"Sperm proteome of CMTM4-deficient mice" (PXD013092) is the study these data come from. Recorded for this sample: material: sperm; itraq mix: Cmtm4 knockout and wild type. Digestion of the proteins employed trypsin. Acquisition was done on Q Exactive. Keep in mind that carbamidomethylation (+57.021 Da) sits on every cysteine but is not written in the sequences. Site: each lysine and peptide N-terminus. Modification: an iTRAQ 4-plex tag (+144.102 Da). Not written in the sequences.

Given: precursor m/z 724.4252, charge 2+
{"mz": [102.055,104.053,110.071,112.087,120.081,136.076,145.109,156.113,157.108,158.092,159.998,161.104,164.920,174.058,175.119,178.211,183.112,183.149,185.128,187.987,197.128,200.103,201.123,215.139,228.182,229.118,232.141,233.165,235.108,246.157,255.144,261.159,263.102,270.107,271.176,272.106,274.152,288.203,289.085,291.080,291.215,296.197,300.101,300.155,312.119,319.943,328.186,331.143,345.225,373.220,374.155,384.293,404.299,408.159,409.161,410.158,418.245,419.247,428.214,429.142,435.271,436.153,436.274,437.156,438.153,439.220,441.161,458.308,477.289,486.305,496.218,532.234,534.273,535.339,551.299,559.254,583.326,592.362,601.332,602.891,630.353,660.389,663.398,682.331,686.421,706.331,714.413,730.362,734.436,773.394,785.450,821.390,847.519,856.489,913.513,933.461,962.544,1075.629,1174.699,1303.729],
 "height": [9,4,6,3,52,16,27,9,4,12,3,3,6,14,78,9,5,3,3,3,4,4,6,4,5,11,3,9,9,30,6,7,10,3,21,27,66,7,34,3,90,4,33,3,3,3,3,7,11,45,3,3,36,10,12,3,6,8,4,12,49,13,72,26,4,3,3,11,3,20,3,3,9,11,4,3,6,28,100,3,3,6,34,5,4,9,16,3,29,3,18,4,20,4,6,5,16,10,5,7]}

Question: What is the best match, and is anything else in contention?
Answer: EVLDIAAGMIK (99%)

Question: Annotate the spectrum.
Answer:
291.22 → y1
404.30 → y2
535.34 → y3
592.36 → y4
663.40 → y5
734.44 → y6
847.52 → y7
962.54 → y8
1075.63 → y9
1174.70 → y10
274.15 → b1
373.22 → b2
486.31 → b3
601.33 → b4
714.41 → b5
785.45 → b6
856.49 → b7
913.51 → b8
583.33 → b4-H2O
246.16 → a1
345.23 → a2
458.31 → a3
686.42 → a5
185.13 → internal IA
200.10 → internal AAG
201.12 → internal LD-CO
229.12 → internal LD
300.16 → internal DIA
328.19 → internal VLD
331.14 → internal AAGM
102.06 → immonium E
104.05 → immonium M
145.11 → intact tag

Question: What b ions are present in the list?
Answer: b1, b2, b3, b4, b5, b6, b7 and b8.

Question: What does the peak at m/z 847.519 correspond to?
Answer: m/z 847.519 corresponds to y7, i.e. the last 7 residues (IAAGMIK), charge 1+.

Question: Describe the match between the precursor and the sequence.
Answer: The m/z should be 724.4253 in theory, so the error is -0.1 ppm.

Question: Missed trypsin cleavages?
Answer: The peptide contains none.